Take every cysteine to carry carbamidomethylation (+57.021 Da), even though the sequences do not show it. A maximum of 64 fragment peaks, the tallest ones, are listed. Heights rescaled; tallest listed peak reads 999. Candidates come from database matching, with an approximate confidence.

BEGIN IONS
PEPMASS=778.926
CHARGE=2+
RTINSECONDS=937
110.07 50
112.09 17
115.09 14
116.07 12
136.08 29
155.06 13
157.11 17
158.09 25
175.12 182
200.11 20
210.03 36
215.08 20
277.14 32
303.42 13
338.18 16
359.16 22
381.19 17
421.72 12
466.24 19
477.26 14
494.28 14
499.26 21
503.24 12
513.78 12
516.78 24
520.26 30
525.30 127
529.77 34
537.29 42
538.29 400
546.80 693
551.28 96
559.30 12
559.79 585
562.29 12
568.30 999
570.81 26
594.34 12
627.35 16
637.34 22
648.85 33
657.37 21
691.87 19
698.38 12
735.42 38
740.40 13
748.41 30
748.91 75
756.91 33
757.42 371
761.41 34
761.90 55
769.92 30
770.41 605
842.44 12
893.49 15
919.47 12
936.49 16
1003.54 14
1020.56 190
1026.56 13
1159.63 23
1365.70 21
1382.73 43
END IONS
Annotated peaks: y1 = 175.12, y9 = 1020.56, y11^2 = 657.37, b3 = 381.19, b4 = 537.29, b7 = 842.44, b7^2 = 421.72, b9 = 1026.56, b9^2 = 513.78, b10^2 = 570.81, b11^2 = 627.35, b12 = 1382.73, b12^2 = 691.87, y1-18 = 157.11, y1-17 = 158.09, y6-17 = 698.38, y9-17 = 1003.54, y10-17 = 1159.63, y11-17^2 = 648.85, b4-17 = 520.26, b10-17^2 = 562.29, b12-17 = 1365.70, p-18^2 = 769.92, p-17^2 = 770.41, imm H = 110.07, imm R-17 = 112.09
First choice: [+43.0058]-TVHRPAHLANLER 65%

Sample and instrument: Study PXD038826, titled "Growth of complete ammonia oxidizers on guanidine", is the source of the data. The sample under study is from Candidatus Nitrospira inopinata. The protease here was trypsin. The peptide ions were fragmented by HCD; the mass spectrometer was Q Exactive HF.